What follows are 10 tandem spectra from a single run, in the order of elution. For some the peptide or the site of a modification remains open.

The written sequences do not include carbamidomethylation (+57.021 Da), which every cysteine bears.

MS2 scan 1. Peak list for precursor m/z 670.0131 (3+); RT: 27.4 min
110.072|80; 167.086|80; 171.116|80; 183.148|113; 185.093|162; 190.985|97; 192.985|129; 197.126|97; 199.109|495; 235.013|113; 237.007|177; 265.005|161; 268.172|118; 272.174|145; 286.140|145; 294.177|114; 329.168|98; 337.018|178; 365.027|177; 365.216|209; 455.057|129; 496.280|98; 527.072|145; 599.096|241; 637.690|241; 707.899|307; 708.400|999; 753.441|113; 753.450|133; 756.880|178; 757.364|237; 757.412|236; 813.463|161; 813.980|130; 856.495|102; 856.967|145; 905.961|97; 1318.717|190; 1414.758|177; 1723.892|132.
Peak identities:
y2+: 272.174
y6+: 753.441
y13++: 756.880
b2+: 199.109
b3+: 286.140
b5+: 496.280
y13-H3PO4++: 707.899
a2+: 171.116
Putative peptide: TPSPIPPVAVES(ph)PVERPR - 90%

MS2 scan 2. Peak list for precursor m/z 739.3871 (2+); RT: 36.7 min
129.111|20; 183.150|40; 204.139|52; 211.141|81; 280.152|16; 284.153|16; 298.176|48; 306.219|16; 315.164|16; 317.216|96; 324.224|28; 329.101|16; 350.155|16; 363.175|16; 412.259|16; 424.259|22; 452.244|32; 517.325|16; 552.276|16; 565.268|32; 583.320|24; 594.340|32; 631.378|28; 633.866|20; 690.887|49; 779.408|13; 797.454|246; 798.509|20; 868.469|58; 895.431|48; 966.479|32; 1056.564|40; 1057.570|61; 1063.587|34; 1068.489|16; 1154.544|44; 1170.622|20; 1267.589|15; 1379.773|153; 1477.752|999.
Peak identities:
y3+: 317.216
y6+: 631.378
y8+: 895.431
y9+: 966.479
y11+: 1154.544
b2+: 211.141
b3+: 324.224
y8-H3PO4+: 797.454
y11-H3PO4+: 1056.564
y13-H3PO4++: 633.866
b3-H2O+: 306.219
b11-H3PO4+: 1063.587
a2+: 183.150
PLS internal: 298.176
SNL internal: 315.164
Putative peptide: LPLSTAPS(ph)SNLIGK - 90%; LPLSTAPSS(ph)NLIGK - 5%

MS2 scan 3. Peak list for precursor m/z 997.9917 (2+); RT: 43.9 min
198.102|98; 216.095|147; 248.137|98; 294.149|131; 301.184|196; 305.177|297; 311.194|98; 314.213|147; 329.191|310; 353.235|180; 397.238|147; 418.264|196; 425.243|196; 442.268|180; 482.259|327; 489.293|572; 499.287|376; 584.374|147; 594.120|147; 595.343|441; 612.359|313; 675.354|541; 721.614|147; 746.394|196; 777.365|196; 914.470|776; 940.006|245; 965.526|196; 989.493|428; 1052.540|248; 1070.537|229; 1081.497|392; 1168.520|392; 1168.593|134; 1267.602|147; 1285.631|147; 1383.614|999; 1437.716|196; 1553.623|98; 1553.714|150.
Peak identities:
y3+: 305.177
y4+: 418.264
y7+: 675.354
y8+: 746.394
y12+: 1168.520
y14+: 1383.614
y16+: 1553.714
y16++: 777.365
b2+: 216.095
b4+: 442.268
b5+: 499.287
b6+: 612.359
b10+: 1081.497
y12-H3PO4+: 1070.537
y14-H3PO4+: 1285.631
b4-NH3+: 425.243
b5-NH3+: 482.259
b6-NH3+: 595.343
a3+: 301.184
a6+: 584.374
precursor-NH3++: 989.493
Putative peptide: QSLIGISQSS(ph)PAAGEALSAK - 85%; QSLIGISQS(ph)SPAAGEALSAK - 10%

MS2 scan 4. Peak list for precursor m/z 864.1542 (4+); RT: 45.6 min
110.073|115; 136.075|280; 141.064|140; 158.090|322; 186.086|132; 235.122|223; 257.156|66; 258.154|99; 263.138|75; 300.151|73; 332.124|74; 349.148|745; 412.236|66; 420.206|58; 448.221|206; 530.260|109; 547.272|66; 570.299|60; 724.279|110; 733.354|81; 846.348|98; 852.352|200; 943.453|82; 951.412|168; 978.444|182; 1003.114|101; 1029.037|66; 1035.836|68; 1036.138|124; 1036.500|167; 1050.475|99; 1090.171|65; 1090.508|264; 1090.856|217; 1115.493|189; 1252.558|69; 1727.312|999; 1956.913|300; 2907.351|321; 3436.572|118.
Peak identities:
y3+: 412.236
y5+: 570.299
y6+: 733.354
y8+: 978.444
y9+: 1115.493
y10+: 1252.558
y15++: 943.453
y16+: 1956.913
y25+: 2907.351
y27+++: 1035.836
y28+++: 1090.171
b2+: 186.086
b3+: 349.148
b4+: 448.221
b3-NH3+: 332.124
b5-NH3+: 530.260
a2+: 158.090
YV internal: 263.138
imm. H: 110.073
imm. Y: 136.075
Putative peptide: NAYVVPHSESADQVALDIEYHHNMYASHQK - 90%

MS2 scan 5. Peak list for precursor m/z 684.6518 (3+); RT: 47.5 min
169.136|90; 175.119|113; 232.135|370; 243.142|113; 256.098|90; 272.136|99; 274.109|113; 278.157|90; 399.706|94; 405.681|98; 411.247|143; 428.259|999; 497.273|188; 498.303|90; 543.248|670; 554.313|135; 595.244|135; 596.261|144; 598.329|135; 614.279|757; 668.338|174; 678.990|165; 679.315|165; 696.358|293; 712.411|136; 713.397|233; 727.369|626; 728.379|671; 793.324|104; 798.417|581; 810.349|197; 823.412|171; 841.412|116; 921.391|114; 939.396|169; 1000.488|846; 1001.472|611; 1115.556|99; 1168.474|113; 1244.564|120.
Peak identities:
y1+: 175.119
y4+: 428.259
y7+: 810.349
y7++: 405.681
y8+: 939.396
b2+: 272.136
b5+: 543.248
b6+: 614.279
b7+: 727.369
b8+: 798.417
b8++: 399.706
b10+: 1000.488
y6-H3PO4+: 598.329
y7-NH3+: 793.324
y8-H3PO4+: 841.412
y8-H2O+: 921.391
Putative peptide: DRGVDALASDLENTS(ph)PVGR - 95%

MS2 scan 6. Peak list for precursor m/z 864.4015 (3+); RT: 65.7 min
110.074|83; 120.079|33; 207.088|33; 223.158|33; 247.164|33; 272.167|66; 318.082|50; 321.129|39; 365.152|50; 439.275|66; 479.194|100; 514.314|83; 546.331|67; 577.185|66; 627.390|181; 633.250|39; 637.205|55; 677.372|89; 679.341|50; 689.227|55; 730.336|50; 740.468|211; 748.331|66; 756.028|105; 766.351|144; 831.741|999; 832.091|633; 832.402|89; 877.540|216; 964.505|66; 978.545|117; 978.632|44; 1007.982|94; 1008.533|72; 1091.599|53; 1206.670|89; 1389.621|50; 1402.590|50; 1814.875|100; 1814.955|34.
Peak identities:
y2+: 272.167
y4+: 514.314
y5+: 627.390
y6+: 740.468
y7+: 877.540
y7++: 439.275
y9++: 546.331
y10+: 1206.670
y11++: 677.372
y16+: 1814.875
y17++: 964.505
b5+: 577.185
b4-H3PO4+: 365.152
b5-H3PO4+: 479.194
b8-H3PO4+: 766.351
precursor-H3PO4+++: 831.741
imm. H: 110.074
imm. F: 120.079
Putative peptide: SAS(ph)HNSLSGSDDFDLTHLLNKPR - 50%; S(ph)ASHNSLSGSDDFDLTHLLNKPR - 40%; SASHNS(ph)LSGSDDFDLTHLLNKPR - 5%

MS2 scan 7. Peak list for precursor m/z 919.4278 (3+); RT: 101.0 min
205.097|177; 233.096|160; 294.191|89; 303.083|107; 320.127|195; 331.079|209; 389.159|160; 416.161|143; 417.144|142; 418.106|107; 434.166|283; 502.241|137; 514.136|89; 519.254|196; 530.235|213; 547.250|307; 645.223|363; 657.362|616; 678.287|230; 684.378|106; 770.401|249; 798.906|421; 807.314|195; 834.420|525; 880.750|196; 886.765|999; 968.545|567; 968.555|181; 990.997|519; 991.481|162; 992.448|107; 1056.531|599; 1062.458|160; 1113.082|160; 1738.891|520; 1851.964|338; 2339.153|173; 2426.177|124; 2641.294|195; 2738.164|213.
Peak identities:
y6+: 657.362
y9+: 968.555
y12++: 684.378
y14++: 770.401
y15++: 798.906
y16++: 834.420
y17+: 1738.891
y18+: 1851.964
y19++: 990.997
y20++: 1056.531
y21++: 1113.082
y22+: 2339.153
y23+: 2426.177
b3+: 418.106
b5+: 645.223
b2-H3PO4+: 233.096
b3-H3PO4+: 320.127
b4-H3PO4+: 434.166
b4-H2O+: 514.136
b5-H3PO4+: 547.250
b6-H3PO4+: 678.287
precursor-H3PO4+++: 886.765
Putative peptide: S(ph)YSNLMELAAGGDRDQPTLPSLGQR - 80%; SYS(ph)NLMELAAGGDRDQPTLPSLGQR - 15%

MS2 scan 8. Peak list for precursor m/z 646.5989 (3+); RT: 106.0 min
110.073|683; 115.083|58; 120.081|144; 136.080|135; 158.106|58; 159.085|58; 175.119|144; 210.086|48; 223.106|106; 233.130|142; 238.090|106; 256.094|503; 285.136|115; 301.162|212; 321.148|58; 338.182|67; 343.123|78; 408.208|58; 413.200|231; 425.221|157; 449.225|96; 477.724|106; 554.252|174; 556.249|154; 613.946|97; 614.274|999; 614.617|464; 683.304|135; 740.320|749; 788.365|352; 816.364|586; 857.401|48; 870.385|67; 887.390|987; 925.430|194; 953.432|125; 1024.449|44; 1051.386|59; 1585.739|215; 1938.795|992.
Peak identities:
y1+: 175.119
y2+: 338.182
y3+: 425.221
y4+: 554.252
y5+: 683.304
y6+: 740.320
y7+: 887.390
y8+: 1024.449
y14++: 857.401
b9+: 1051.386
b3-H3PO4+: 256.094
b4-H3PO4+: 343.123
b6-H3PO4+: 556.249
b8-H3PO4+: 816.364
b9-H3PO4+: 953.432
precursor-H3PO4+++: 613.946
HF internal: 285.136
SGR internal: 301.162
imm. H: 110.073
imm. F: 120.081
Putative peptide: S(ph)GESGRPYHFGEESYR - 80%; SGES(ph)GRPYHFGEESYR - 20%

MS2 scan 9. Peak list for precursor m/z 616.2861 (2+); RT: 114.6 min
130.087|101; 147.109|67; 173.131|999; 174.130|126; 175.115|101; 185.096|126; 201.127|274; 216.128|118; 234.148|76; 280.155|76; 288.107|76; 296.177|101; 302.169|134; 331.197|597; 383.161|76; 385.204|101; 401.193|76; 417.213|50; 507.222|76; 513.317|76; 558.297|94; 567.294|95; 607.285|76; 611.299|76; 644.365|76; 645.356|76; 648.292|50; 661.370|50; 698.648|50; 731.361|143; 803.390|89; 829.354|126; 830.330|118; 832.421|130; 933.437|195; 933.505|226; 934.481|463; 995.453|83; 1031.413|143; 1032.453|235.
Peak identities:
y2+: 234.148
y3+: 331.197
y7+: 829.354
b2+: 201.127
b3+: 302.169
y1-NH3+: 130.087
y8-H3PO4+: 832.421
y9-H2O++: 507.222
b4-H2O+: 385.204
b8-H3PO4+: 803.390
a2+: 173.131
precursor-H3PO4++: 567.294
precursor-H2O++: 607.285
Putative peptide: TVTTSMS(ph)LPSK - 50%; TVTTS(ph)MSLPSK - 45%

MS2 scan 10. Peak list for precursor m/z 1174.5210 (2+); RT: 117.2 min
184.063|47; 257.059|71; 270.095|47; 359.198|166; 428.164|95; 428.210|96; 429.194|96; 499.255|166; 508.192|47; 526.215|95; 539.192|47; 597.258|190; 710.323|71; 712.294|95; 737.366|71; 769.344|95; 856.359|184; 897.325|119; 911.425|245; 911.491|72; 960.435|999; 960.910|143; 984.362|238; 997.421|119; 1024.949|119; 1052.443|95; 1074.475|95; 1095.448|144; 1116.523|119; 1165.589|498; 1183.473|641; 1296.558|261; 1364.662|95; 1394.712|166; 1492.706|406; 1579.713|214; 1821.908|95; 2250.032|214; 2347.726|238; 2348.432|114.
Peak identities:
y3+: 359.198
y10+: 984.362
y12+: 1183.473
y13+: 1296.558
y15+: 1492.706
y16+: 1579.713
y19++: 960.435
y20++: 1024.949
y21++: 1074.475
b4+: 429.194
b7+: 769.344
b8+: 856.359
b11+: 1165.589
b13+: 1364.662
y4-H2O+: 508.192
y5-H3PO4+: 499.255
y15-H3PO4+: 1394.712
y19-H3PO4+: 1821.908
y19-H3PO4++: 911.425
Putative peptide: AEVEPDQSPVIAQSGGADAS(ph)PSR - 85%

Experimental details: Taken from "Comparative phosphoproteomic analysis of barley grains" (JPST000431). The study asks how abscisic acid signalling through protein phosphorylation changes during after-ripening, when barley seed dormancy is lost. Phosphoproteomes of embryos from barley grains were compared. The sample: organism: Hordeum vulgare; material: seed embryo; extract: phosphopeptide enrichment (HAMMOC). Digestion was done with trypsin. Mass spectrometer used: TripleTOF 5600.